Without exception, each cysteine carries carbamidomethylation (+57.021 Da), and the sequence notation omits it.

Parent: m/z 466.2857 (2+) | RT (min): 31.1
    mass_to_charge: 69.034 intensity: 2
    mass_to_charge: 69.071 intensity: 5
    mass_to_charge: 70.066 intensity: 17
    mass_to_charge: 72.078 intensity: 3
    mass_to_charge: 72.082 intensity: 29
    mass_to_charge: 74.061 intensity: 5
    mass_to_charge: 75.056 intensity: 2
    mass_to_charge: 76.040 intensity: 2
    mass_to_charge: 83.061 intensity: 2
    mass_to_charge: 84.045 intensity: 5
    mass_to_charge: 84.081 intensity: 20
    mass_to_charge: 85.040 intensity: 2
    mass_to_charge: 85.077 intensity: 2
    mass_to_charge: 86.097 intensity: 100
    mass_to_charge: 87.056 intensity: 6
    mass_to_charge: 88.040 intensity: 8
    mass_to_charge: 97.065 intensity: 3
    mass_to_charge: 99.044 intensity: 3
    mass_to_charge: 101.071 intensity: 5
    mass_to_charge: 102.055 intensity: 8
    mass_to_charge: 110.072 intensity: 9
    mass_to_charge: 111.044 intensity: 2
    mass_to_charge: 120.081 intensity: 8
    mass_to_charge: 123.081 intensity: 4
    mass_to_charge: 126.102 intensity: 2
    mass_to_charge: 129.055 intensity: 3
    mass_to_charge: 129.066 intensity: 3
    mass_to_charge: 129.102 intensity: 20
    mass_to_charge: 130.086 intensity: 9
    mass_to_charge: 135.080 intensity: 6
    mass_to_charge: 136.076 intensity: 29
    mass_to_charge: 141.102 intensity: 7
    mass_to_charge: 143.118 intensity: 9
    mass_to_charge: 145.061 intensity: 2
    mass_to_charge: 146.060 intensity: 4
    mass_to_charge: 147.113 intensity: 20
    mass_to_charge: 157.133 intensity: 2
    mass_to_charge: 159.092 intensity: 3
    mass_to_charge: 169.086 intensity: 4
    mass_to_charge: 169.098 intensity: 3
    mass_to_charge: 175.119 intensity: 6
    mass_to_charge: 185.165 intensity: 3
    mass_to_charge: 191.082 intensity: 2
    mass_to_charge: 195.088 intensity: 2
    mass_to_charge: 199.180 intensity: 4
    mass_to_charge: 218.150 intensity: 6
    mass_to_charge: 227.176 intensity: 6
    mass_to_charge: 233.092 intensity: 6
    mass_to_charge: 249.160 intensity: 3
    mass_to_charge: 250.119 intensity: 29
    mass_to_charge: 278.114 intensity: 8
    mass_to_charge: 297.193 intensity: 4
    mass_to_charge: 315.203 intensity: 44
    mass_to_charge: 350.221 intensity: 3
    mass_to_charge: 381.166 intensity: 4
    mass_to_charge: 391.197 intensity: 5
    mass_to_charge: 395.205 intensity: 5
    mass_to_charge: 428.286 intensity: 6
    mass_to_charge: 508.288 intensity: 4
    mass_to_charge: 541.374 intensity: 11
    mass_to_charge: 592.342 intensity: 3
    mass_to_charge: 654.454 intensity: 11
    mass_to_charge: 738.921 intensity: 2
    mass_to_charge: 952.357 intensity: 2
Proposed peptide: NYILLPAK (confident, 99%)
Mods: none
Calculated mass: 930.5539 Da
Precursor mass error: +3.2 ppm
Matched intensity: 65%
Cleavages seen: 6 of 7
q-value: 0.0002
Observed mass: 930.557 Da
Fragment ions: 147.11 = y1, 218.15 = y2, 315.20 = y3, 428.29 = y4, 541.37 = y5, 654.45 = y6, 278.11 = b2, 391.20 = b3, 129.10 = y1-H2O, 130.09 = y1-NH3, 297.19 = y3-H2O, 87.06 = a1, 250.12 = a2, 141.10 = internal-PA-CO, 169.10 = internal-PA, 199.18 = internal-IL-CO, 227.18 = internal-IL, 70.07 = imm. P, 84.08 = imm. K-NH3, 86.10 = imm. L/I, 136.08 = imm. Y

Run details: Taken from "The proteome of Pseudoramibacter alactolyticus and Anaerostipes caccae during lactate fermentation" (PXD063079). Organisms in this study: Anaerostipes caccae and Pseudoramibacter alactolyticus. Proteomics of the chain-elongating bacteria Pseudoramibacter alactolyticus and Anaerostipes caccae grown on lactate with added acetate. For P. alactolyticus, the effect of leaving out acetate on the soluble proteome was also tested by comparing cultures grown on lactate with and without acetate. The sample: material: cells; time: mid-exponential phase. The protease here was trypsin. Fragmentation was carried out by HCD, with Q Exactive as the instrument.